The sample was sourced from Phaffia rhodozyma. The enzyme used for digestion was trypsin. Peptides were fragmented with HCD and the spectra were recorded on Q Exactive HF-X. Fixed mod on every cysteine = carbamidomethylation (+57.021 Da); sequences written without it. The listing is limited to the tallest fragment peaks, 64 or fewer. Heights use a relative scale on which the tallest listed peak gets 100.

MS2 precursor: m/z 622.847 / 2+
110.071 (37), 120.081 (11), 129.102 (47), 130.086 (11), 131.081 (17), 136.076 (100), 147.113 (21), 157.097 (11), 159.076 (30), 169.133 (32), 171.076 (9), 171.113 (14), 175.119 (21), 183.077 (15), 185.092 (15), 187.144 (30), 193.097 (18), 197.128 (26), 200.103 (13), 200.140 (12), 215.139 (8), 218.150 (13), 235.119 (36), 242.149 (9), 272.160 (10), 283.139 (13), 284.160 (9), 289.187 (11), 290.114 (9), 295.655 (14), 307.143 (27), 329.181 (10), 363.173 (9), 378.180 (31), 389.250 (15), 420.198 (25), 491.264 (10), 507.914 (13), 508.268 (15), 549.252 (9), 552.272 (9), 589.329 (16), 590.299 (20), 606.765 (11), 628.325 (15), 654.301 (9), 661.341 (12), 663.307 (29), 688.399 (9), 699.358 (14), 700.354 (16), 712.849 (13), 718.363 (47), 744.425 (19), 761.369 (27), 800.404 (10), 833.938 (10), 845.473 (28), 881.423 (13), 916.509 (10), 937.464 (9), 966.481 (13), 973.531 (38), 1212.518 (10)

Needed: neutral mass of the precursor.
Result 1243.679 Da; calc: (m/z − 1.00728) × 2.

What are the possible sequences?
SALGATGGVEIAKA
Confidence: 99%

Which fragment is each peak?
| m/z | ion |
|---|---|
| 218.150 | y2 |
| 289.187 | y3 |
| 744.425 | y8 |
| 845.473 | y9 |
| 916.509 | y10 |
| 973.531 | y11 |
| 159.076 | b2 |
| 272.160 | b3 |
| 329.181 | b4 |
| 200.140 | y2-H2O |
| 131.081 | a2 |

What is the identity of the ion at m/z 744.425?
m/z: 744.425 | Ion: y8 | Description: the last 8 residues (GGVEIAKA), charge 1+

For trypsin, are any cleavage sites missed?
Yes; the enzyme missed 1, after K13.

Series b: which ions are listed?
b2, b3 and b4.